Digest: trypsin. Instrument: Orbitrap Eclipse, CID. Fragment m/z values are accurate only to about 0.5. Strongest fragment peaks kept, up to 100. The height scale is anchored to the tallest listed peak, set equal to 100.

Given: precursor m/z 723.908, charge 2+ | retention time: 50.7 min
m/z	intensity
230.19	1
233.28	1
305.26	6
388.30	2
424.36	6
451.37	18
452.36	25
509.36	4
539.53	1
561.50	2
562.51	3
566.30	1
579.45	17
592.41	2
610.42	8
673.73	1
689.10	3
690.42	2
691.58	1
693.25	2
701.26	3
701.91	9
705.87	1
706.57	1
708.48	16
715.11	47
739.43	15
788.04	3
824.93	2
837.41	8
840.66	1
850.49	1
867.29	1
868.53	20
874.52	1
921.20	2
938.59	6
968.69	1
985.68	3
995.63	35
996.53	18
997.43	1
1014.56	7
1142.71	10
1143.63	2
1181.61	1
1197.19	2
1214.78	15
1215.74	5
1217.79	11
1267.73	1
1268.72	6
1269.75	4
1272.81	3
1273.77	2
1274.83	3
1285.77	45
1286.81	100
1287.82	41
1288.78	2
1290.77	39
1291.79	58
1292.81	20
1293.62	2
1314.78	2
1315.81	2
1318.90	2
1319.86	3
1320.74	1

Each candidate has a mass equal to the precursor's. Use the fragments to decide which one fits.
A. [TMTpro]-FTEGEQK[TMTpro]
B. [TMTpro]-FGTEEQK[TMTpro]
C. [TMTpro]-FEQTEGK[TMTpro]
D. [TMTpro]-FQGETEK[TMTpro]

Answer: B

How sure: almost certain, 99%
Interpreted peaks:
424.36 a1
451.37 y1
452.36 b1
509.36 b2
562.51 y2-NH3
579.45 y2
610.42 b3
690.42 y3-H2O
708.48 y3
715.11 prec-H2O(2+)
739.43 b4
837.41 y4
868.53 b5
938.59 y5
995.63 y6